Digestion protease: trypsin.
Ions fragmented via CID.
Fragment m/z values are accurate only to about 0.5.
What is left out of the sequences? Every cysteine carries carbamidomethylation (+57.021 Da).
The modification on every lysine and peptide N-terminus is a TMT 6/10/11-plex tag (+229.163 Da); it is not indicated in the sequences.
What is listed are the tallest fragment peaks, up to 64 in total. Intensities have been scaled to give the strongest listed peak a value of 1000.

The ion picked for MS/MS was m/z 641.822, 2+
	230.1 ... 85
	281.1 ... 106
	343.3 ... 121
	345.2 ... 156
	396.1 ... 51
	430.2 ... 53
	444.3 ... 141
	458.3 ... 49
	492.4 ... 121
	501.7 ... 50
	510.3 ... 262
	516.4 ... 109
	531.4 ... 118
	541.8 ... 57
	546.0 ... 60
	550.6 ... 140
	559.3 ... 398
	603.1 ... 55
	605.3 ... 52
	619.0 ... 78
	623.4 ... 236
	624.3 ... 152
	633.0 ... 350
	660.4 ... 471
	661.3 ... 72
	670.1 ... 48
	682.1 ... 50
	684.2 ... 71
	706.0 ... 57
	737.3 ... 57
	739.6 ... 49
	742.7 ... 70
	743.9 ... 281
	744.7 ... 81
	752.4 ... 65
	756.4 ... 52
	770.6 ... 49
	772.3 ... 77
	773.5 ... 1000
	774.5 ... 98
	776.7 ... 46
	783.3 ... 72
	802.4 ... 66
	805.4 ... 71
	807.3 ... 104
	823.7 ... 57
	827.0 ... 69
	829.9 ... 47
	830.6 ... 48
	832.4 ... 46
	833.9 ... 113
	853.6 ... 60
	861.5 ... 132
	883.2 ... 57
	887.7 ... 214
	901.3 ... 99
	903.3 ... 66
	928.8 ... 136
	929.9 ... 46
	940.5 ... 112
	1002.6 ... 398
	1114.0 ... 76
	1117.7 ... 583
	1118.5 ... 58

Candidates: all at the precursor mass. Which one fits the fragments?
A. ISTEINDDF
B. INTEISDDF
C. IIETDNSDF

A (ISTEINDDF). Series b and y, matched ions: 15 for A, 7 for B and 6 for C.

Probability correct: 99%
What each peak is:
281.1  y2
343.3  b1
396.1  y3
430.2  b2
510.3  y4
531.4  b3
605.3  y5-H2O
623.4  y5
633.0  p-H2O++
660.4  b4
661.3  b4 isotope
752.4  y6
773.5  b5
774.5  b5 isotope
887.7  b6
940.5  y8
1002.6  b7
1117.7  b8
1118.5  b8 isotope